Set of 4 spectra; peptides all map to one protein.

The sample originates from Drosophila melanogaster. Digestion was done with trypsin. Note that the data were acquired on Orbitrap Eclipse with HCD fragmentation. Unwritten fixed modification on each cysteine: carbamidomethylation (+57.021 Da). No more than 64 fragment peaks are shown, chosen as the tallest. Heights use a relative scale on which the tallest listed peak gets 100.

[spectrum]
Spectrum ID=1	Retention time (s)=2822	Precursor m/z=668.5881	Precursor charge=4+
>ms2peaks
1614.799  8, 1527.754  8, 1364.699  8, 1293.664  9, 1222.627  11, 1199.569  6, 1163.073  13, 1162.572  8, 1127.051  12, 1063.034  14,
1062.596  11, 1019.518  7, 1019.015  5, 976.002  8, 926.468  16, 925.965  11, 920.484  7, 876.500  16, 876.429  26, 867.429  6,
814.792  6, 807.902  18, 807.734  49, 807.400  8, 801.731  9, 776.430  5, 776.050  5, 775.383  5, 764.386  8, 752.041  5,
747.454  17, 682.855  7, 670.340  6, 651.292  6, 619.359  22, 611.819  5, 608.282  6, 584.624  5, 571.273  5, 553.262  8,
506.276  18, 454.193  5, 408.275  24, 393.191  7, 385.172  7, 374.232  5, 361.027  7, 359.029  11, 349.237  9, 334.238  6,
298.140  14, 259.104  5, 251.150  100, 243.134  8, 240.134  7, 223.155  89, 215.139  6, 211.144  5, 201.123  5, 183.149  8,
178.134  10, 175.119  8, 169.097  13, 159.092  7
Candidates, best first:
* HLPAESSVVHSYAACSVEKILSMR	0.99
Peak identities:
mz,ion
169.097,int. PA
175.119,y1
183.149,int. LP-CO
201.123,int. LS
211.144,int. LP
223.155,a2
251.150,b2
298.140,int. PAE
374.232,y6(2+)
385.172,int. PAES
393.191,y3
506.276,y4
571.273,int. PAESSV
584.624,y15(3+)
611.819,y10(2+)
619.359,y5
682.855,y12(2+)
747.454,y6
764.386,y13(2+)
775.383,y21(3+)
807.734,y22(3+)
807.902,y14(2+)
867.429,y15-H2O(2+)
876.429,y15(2+)
876.500,y7
920.484,b9
925.965,y16(2+)
926.468,y16(2+) iso1
1019.015,y18(2+)
1019.518,y18(2+) iso1
1062.596,y9
1127.051,y20(2+)
1162.572,y21(2+)
1163.073,y21(2+) iso1
1222.627,y10
1293.664,y11
1364.699,y12
1527.754,y13
1614.799,y14

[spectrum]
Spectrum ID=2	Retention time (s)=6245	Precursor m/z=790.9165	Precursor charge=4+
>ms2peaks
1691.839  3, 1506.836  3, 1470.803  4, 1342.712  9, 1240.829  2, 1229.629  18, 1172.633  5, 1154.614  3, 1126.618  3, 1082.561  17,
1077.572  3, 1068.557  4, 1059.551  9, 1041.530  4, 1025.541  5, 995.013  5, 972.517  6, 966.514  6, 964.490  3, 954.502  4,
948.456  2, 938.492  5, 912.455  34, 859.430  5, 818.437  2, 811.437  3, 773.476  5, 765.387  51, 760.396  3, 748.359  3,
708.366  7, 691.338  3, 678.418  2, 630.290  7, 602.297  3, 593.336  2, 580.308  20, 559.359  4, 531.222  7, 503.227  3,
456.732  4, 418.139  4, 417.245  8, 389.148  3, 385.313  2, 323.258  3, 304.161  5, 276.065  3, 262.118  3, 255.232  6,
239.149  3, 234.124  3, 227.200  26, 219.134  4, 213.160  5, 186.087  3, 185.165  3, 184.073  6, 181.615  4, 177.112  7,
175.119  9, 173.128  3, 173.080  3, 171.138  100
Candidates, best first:
* AACDLVKTLSINFEQKIFGIFGQYLER	0.99
Peak identities:
mz,ion
175.119,y1
185.165,int. LV-CO
186.087,int. GQ
213.160,int. LV
234.124,int. NF-CO
262.118,int. NF
276.065,int. CD
304.161,y2
389.148,int. CDL
417.245,y3
418.139,b4
456.732,y7(2+)
503.227,a5
531.222,b5
580.308,y4
602.297,a6
630.290,b6
691.338,y5-NH3
708.366,y5
748.359,y6-NH3
765.387,y6
818.437,b22(3+)
859.430,b8
912.455,y7
954.502,b9-H2O
966.514,b17(2+)
972.517,b9
995.013,y16(2+)
1025.541,y8
1041.530,b10-H2O
1059.551,b10
1068.557,b19(2+)
1082.561,y9
1154.614,b11-H2O
1172.633,b11
1229.629,y10
1342.712,y11
1470.803,y12

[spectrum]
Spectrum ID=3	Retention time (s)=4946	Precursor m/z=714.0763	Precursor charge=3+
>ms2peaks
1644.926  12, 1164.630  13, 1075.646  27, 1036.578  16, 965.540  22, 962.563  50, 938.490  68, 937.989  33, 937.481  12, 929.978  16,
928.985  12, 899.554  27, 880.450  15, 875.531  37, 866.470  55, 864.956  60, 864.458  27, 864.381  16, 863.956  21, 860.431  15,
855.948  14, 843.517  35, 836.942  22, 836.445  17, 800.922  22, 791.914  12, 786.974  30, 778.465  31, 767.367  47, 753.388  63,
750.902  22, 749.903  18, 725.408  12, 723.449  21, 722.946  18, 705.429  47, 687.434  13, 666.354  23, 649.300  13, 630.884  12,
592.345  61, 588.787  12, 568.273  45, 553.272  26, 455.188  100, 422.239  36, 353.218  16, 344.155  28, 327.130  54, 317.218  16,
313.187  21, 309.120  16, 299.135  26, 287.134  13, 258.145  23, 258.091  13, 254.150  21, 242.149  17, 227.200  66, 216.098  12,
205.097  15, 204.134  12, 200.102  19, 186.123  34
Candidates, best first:
* [Gln->pyro-Glu]-QGSAQIQALGKLSGILGIFQK	0.99
Peak identities:
mz,ion
186.123,int. GK
200.102,int. AQ
216.098,int. GSA
242.149,int. QI
258.145,y2-NH3
287.134,int. SAQ
299.135,a4
309.120,b4-H2O
313.187,int. AQI
327.130,b4
344.155,int. GSAQ
353.218,y6(2+)
422.239,y3
455.188,b5
568.273,b6
592.345,y5
630.884,y12(2+)
687.434,y13(2+)
705.429,y6
722.946,y14(2+)
723.449,y14(2+) iso1
767.367,b8
778.465,y15-NH3(2+)
786.974,y15(2+)
843.517,y16(2+)
875.531,y8
880.450,b9
937.481,b10
962.563,y9
1075.646,y10

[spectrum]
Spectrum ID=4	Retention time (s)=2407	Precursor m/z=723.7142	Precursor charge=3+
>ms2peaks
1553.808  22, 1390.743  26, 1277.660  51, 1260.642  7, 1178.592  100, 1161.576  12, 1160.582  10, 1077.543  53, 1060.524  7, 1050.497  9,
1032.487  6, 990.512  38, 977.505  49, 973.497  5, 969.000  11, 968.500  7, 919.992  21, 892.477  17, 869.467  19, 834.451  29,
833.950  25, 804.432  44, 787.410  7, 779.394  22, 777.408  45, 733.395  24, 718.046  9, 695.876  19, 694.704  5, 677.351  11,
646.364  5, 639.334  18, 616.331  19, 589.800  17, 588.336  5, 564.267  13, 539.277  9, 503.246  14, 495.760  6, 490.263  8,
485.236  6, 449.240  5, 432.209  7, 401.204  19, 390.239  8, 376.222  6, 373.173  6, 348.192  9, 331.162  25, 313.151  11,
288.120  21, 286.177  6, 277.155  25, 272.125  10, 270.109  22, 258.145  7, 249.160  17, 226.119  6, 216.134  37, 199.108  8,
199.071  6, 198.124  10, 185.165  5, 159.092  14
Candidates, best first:
* SKDTAIYLVTSWASRGGTQK	0.99
Peak identities:
mz,ion
159.092,imm W
198.124,b2-H2O
199.108,b2-NH3
216.134,b2
249.160,int. IY-CO
258.145,y2-NH3
270.109,int. DTA-H2O
277.155,int. IY
286.177,int. TAI
288.120,int. DTA
313.151,b3-H2O
331.162,b3
348.192,int. AIY
376.222,y3
390.239,int. IYL
401.204,int. DTAI
432.209,b4
449.240,int. TAIY
485.236,b5-H2O
490.263,y5
495.760,y9(2+)
503.246,b5
539.277,y10(2+)
588.336,a6
589.800,y11(2+)
616.331,b6
639.334,y12(2+)
646.364,y6
694.704,y19(3+)
695.876,y13(2+)
718.046,prec-NH3(3+)
733.395,y7
777.408,y14(2+)
779.394,b7
787.410,y8-NH3
804.432,y8
833.950,y15(2+)
834.451,y15(2+) iso1
869.467,y16(2+)
892.477,b8
919.992,y17(2+)
968.500,y18-H2O(2+)
969.000,y18-NH3(2+)
977.505,y18(2+)
990.512,y9
1060.524,y10-NH3
1077.543,y10
1160.582,y11-H2O
1161.576,y11-NH3
1178.592,y11
1260.642,y12-NH3
1277.660,y12
1390.743,y13
1553.808,y14

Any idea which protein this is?
Exportin-2 (Cse1, Q9XZU1).

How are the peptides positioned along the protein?
AACDLVKTLSINFEQKIFGIFGQYLER (388-414), SKDTAIYLVTSWASRGGTQK (429-448), HLPAESSVVHSYAACSVEKILSMR (513-536), QGSAQIQALGKLSGILGIFQK (719-739).

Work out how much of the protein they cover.
92 of 975 amino acid residues (9%).